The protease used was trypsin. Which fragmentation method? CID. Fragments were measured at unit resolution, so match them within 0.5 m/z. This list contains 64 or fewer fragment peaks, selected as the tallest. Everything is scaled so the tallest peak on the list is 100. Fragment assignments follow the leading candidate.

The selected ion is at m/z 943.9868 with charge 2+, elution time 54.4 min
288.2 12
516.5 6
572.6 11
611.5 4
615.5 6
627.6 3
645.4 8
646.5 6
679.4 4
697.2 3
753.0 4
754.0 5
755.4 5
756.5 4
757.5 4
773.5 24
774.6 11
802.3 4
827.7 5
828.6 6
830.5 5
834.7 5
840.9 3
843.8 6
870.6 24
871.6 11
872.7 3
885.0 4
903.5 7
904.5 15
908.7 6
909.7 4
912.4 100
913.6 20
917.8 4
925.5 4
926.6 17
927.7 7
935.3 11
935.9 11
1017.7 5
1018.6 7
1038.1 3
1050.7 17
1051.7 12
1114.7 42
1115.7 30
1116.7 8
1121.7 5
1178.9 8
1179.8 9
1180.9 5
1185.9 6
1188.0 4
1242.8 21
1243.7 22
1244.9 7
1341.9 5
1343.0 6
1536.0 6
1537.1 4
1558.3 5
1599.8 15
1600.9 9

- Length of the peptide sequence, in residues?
  It has 18 residues.

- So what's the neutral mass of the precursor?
  1885.959 Da, obtained as 2 × (m/z − 1.00728).

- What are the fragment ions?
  {"288.2": "y2+", "516.5": "y4+", "615.5": "y5+", "645.4": "b6+", "755.4": "b8-H2O+", "773.5": "b8+ or y7+", "870.6": "y8+", "871.6": "y8+ iso1", "935.3": "precursor-H2O++", "935.9": "precursor-NH3++", "1017.7": "y9+", "1114.7": "y10+", "1115.7": "y10+ iso1", "1242.8": "y12+", "1341.9": "y13+", "1599.8": "b16+", "1600.9": "b16+ iso1"}

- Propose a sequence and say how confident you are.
  SNKSEVGAPM[Oxidation]PGTVIDIR
Estimated confidence: very strong, 99%

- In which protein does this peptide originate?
  Pyruvate carboxylase (Pcb, Q0E9E2), residues 1126 to 1143; it is shared, with other genes numbering 1.

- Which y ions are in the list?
  y2, y4, y5, y8, y9, y10, y12 and y13.